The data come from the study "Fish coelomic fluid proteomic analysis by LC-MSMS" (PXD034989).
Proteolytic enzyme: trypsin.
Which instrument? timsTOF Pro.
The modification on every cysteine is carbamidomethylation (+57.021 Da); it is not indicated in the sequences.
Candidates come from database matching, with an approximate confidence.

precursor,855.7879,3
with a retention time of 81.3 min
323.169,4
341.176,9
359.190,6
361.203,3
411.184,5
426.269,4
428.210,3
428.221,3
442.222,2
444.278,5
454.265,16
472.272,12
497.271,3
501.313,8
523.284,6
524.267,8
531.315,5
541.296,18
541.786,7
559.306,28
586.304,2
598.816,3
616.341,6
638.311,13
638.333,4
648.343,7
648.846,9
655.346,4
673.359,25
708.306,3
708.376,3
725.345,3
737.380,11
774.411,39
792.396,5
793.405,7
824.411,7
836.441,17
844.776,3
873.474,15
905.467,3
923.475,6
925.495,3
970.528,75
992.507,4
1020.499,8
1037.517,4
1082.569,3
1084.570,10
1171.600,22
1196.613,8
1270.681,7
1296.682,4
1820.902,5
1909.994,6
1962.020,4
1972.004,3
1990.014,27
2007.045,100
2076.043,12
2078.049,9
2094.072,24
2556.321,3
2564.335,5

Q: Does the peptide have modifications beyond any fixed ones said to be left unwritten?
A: No.

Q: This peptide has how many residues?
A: Its length is 25 residues.

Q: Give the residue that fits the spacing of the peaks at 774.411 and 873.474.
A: gap=99.063; residue=valine (V); residue mass=99.068

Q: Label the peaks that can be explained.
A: y4 = 501.31; y5 = 616.34; y6 = 673.36; y7 = 774.41; y8 = 873.47; y9 = 970.53; y10 = 1084.57; y11 = 1171.60; y11(2+) = 586.30; y12 = 1270.68; y18 = 1909.99; y19 = 2007.05; y20 = 2094.07; b4 = 359.19; b5 = 472.27; b6 = 559.31; b11 = 1082.57; b12 = 1196.61; y6-H2O = 655.35; y19-NH3 = 1990.01; b5-H2O = 454.27; b6-H2O = 541.30; b9-H2O = 836.44; a5 = 444.28; a6 = 531.32; int. PPTD = 411.18; int. LNVV = 426.27; int. PPTDL = 524.27; int. PPTDLN = 638.31

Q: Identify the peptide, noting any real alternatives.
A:
1) AVTSLSPPTDLNVVSNPVTGDLNVR (confident)